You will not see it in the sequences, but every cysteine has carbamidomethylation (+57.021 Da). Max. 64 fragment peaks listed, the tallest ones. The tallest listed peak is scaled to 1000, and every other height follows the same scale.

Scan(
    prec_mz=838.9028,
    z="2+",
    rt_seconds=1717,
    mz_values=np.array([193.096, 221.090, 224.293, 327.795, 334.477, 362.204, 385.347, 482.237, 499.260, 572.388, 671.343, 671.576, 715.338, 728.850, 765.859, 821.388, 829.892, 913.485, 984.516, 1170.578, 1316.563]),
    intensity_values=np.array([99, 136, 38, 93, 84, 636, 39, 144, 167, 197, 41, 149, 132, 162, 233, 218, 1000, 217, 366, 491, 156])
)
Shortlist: {"GYGTGAGEAKNTAHNTK": "99%"}
PTMs: none; Formula: C69H109N23O26; Precursor error: -0.2 ppm; Explained intensity: 80%; Bond coverage: 9 of 16; Measured neutral mass: 1675.791 Da; Order not fixed by the main ion series: G1-Y2, G3-A6, G7-E8, K10-N11, T12-A13
Marked peaks: 193.096 a2, 221.090 b2, 362.204 y3, 482.237 y4-NH3, 499.260 y4, 671.343 y6, 715.338 b15++, 728.850 y15++, 765.859 b16++, 829.892 precursor-H2O++, 913.485 y8, 984.516 y9, 1170.578 y11

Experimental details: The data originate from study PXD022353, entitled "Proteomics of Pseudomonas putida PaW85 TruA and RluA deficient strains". In terms of species, the sample is from Pseudomonas putida KT2440. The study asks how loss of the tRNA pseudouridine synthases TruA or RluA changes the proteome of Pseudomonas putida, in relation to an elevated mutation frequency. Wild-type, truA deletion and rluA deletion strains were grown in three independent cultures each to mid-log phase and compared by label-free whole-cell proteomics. Sample conditions: strain: PaW85 (KT2440 isogenic); material: whole cells; genotype: truA deletion; medium: M9 glucose + casamino acids; time: mid-log phase. The protease here was trypsin. The data come from LTQ Orbitrap XL.